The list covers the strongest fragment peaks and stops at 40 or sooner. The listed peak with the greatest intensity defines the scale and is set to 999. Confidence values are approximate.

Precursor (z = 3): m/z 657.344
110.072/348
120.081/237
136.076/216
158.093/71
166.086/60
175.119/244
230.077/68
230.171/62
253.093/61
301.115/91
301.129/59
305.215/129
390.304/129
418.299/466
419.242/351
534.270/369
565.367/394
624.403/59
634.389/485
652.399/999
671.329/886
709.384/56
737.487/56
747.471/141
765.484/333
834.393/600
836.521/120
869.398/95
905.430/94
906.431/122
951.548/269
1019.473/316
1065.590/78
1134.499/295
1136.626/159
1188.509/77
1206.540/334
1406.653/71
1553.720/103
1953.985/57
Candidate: [TMTpro]-IFSIADNAYHDMLR - 99%
Mods: a TMTpro tag on the N-terminus
Chemical formula: C82[13C]7H137N21[15N]2O25S
Theoretical neutral mass: 1969.0052 Da
Explained intensity: 90%
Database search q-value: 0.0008
Termini: one end was not made by the enzyme
Stretches of unproven order: M12-L13
Peak assignments: 652.399 is b3 | 671.329 is y5 | 834.393 is y6 | 634.389 is b3-H2O | 418.299 is b1 | 565.367 is b2 | 534.270 is y4 | 419.242 is y3 | 110.072 is imm H | 765.484 is b4 | 1019.473 is y8 | 1134.499 is y9 | 951.548 is b6 | 175.119 is y1 | 120.081 is imm F | 136.076 is imm Y | 1136.626 is b8 | 747.471 is b4-H2O | 305.215 is tag ion | 390.304 is a1 | 836.521 is b5 | 905.430 is y7 | 301.115 is int. ADN | 1065.590 is b7 | 1188.509 is y10-NH3 | 158.093 is y1-NH3 | 230.077 is int. DN | 253.093 is int. HD | 301.129 is int. YH | 624.403 is a3 | 737.487 is a4

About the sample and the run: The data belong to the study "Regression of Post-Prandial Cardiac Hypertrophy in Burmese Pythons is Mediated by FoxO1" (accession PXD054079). The biological source of the sample is Python bivittatus. Experimental condition: material: heart ventricle tissue; mixed: pooled feeding timepoints (TMT multiplex). Enzymatic digestion was performed using trypsin. These spectra were measured on Q Exactive HF-X. Peaks come from MaxQuant's processed lists, in which most multiply charged fragments are given as 1+.